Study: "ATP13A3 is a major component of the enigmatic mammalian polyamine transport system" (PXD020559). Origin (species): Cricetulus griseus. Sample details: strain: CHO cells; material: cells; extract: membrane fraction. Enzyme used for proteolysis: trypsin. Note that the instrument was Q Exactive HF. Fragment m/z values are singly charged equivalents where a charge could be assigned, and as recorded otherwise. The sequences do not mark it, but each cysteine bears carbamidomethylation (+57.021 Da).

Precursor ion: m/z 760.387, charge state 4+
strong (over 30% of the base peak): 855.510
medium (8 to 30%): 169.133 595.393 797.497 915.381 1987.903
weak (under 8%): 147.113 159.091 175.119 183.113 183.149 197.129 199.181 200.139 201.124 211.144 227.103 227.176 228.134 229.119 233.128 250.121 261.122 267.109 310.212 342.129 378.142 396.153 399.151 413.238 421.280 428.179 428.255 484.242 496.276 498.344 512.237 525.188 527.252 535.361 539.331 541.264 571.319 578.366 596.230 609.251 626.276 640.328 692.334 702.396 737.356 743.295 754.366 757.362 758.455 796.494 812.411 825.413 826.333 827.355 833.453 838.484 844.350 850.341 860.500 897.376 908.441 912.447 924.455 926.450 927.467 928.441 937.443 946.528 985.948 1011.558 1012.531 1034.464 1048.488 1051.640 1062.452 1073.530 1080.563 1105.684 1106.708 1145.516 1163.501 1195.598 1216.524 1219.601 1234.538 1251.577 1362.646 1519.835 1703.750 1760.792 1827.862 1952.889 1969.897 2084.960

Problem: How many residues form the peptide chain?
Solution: 27 amino acid residues.

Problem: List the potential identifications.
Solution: HEEEAFTAFTAKPEDGLNPVPYPPLLR (almost certain, 99%)

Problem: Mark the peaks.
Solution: internal PV-CO = 169.133 | y(1) = 175.119 | internal PL-CO = 183.149 | internal PV = 197.129 | internal LL-CO = 199.181 | internal AK = 200.139 | internal PL = 211.144 | internal PE = 227.103 | internal LL = 227.176 | internal LN = 228.134 | internal PY-CO = 233.128 | internal PY = 261.122 | b(2) = 267.109 | internal PED = 342.129 | b(3)-H2O = 378.142 | b(3) = 396.153 | internal PEDG = 399.151 | internal PPLL = 421.280 | y(7) 2+ = 428.255 | y(4) = 498.344 | internal PEDGL = 512.237 | b(4) = 525.188 | y(5)-NH3 = 578.366 | y(5) = 595.393 | b(5) = 596.230 | internal PEDGLN = 626.276 | b(6) = 743.295 | y(6) = 758.455 | b(7)-H2O = 826.333 | y(7)-NH3 = 838.484 | b(7) = 844.350 | y(7) = 855.510 | b(8)-H2O = 897.376 | b(8) = 915.381 | b(17)-H2O 2+ = 928.441 | b(17) 2+ = 937.443 | b(18)-NH3 2+ = 985.948 | b(19)-NH3 2+ = 1034.464 | y(9) = 1051.640 | b(9) = 1062.452 | b(10) = 1163.501 | b(11)-H2O = 1216.524 | b(11) = 1234.538 | b(12) = 1362.646 | b(15) = 1703.750 | b(16) = 1760.792 | b(18)-H2O = 1969.897 | b(18) = 1987.903 | b(19) = 2084.960

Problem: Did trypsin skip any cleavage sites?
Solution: Zero missed sites.

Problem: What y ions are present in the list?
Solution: y1, y4, y5, y6, y7 and y9.

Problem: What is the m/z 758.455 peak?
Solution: The peak at m/z 758.455 is y(6): the last 6 residues (YPPLLR), charge 1+.